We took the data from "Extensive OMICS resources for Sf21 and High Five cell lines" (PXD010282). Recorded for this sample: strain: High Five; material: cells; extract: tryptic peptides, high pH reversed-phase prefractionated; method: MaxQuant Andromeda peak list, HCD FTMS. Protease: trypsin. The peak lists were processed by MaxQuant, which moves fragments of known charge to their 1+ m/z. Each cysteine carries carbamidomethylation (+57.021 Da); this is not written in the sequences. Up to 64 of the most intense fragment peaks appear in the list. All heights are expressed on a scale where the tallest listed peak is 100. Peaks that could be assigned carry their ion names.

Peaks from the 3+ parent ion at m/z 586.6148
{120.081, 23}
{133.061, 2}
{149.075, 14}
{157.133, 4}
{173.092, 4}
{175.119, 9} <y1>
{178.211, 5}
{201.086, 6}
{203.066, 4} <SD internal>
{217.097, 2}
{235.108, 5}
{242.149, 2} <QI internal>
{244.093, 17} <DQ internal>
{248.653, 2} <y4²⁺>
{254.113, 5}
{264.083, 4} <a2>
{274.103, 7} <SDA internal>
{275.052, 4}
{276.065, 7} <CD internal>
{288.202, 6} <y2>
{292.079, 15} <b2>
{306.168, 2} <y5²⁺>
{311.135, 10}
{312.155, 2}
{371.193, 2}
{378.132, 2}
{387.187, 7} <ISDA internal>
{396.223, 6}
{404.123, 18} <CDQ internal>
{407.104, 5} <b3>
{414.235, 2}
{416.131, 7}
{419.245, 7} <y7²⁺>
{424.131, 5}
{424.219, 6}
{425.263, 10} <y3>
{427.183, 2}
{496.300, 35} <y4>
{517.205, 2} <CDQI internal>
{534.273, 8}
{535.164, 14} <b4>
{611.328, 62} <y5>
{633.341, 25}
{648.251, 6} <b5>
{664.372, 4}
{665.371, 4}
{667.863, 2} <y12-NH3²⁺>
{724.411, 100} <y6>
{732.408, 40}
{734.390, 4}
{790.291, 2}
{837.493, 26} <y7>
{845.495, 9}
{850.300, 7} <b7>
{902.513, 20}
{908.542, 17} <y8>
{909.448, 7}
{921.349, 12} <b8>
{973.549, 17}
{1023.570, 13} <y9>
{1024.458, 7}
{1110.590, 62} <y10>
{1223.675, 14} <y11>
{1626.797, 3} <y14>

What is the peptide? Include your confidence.
MCDQISDAILDAHLR 99%

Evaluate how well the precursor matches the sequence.
Calc. m/z 586.6152, error -0.6 ppm.

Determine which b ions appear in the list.
b2, b3, b4, b5, b7 and b8.

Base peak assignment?
m/z 724.411 is labelled y6, which refers to the last 6 residues (LDAHLR), charge 1+.